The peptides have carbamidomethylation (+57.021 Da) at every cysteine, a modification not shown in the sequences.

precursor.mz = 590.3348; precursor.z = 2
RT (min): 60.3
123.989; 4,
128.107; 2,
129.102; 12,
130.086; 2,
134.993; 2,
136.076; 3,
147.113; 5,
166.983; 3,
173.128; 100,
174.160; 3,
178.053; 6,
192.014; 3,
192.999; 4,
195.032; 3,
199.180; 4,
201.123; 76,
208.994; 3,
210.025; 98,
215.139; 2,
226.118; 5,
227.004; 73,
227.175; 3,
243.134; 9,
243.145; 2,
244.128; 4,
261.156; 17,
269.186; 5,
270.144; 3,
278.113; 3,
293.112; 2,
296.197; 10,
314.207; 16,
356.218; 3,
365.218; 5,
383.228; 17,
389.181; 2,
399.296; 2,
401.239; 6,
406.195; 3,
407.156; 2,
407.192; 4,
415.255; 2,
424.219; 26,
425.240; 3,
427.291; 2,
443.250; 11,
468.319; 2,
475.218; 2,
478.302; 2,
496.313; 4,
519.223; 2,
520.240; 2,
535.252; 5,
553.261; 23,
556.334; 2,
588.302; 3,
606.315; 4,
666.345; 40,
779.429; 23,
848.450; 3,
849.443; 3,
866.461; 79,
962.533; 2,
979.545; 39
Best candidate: SLISIIEYNK (99%)
Mods: none | Elemental formula: C54H90N12O17 | Calculated monoisotopic mass: 1178.6547 Da | Precursor mass error: +0.3 ppm | Share of listed intensity explained: 69% | Backbone bonds with an ion: 8 of 9 | Neutral mass: 1178.655 Da | Specificity: one end was not made by the enzyme
Fragment assignments:
123.989; 4 unassigned,
128.107; 2 unassigned,
129.102; 12 y1-18,
130.086; 2 y1-17,
134.993; 2 unassigned,
136.076; 3 immonium Y,
147.113; 5 y1,
166.983; 3 unassigned,
173.128; 100 a2,
174.160; 3 unassigned,
178.053; 6 unassigned,
192.014; 3 unassigned,
192.999; 4 unassigned,
195.032; 3 unassigned,
199.180; 4 internal-LI-28,
201.123; 76 b2,
208.994; 3 unassigned,
210.025; 98 unassigned,
215.139; 2 internal-IE-28,
226.118; 5 unassigned,
227.004; 73 unassigned,
227.175; 3 internal-LI,
243.134; 9 internal-IE,
243.145; 2 y2-18,
244.128; 4 y2-17,
261.156; 17 y2,
269.186; 5 unassigned,
270.144; 3 unassigned,
278.113; 3 internal-YN,
293.112; 2 internal-EY,
296.197; 10 b3-18,
314.207; 16 b3,
356.218; 3 internal-IIE,
365.218; 5 unassigned,
383.228; 17 b4-18,
389.181; 2 unassigned,
399.296; 2 unassigned,
401.239; 6 b4,
406.195; 3 internal-IEY,
407.156; 2 internal-EYN,
407.192; 4 y3-17,
415.255; 2 unassigned,
424.219; 26 y3,
425.240; 3 unassigned,
427.291; 2 internal-LISI,
443.250; 11 internal-SIIE,
468.319; 2 unassigned,
475.218; 2 unassigned,
478.302; 2 unassigned,
496.313; 4 b5-18,
519.223; 2 unassigned,
520.240; 2 internal-IEYN,
535.252; 5 y4-18,
553.261; 23 y4,
556.334; 2 unassigned,
588.302; 3 unassigned,
606.315; 4 unassigned,
666.345; 40 y5,
779.429; 23 y6,
848.450; 3 y7-18,
849.443; 3 unassigned,
866.461; 79 y7,
962.533; 2 unassigned,
979.545; 39 y8

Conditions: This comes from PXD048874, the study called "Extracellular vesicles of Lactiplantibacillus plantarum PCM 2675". Recorded for this sample: organism: Lactiplantibacillus plantarum; strain: PCM 2675; material: extracellular vesicles; medium: MRS agar. For digestion, trypsin was used. Recorded on Q Exactive HF.